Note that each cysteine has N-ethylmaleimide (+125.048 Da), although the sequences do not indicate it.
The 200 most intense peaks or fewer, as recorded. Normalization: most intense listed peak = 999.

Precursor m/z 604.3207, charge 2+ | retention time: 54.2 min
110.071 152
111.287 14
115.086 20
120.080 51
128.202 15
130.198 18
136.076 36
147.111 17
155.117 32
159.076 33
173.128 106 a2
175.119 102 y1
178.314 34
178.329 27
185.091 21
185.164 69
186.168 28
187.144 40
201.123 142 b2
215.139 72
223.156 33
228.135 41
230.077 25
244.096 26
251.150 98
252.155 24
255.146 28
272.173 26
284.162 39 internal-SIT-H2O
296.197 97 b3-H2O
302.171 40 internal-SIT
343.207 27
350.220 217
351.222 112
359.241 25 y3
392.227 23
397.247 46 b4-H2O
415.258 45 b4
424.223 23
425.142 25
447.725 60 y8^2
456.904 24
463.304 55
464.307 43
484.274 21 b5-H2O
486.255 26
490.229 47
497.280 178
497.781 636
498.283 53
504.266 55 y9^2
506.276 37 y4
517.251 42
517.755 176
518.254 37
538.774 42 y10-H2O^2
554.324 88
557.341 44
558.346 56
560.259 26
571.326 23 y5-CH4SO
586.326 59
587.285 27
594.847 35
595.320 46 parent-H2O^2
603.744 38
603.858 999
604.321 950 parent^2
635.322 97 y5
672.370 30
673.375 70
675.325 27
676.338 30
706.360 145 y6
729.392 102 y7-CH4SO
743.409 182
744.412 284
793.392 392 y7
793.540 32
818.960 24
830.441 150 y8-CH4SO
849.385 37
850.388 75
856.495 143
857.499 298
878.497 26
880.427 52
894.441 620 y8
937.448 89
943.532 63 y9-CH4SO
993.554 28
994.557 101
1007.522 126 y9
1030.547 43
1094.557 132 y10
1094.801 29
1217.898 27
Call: LSITSAEM[Oxidation]LAR
Confidence: firm
Runners-up: none in contention
Formula: C50H90N14O18S | Mass error: -0.8 ppm | Observed mass: 1206.627 Da | Order not shown by the fragments: L9-A10

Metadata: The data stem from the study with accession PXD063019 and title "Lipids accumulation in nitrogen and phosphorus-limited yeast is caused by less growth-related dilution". The study's record names Yarrowia lipolytica and Rhodotorula toruloides. Recorded for this sample: strain: IFO0880; material: cells; method: label-free data-dependent acquisition, Orbitrap Fusion Lumos. Enzyme used for proteolysis: trypsin. Fragmentation: HCD.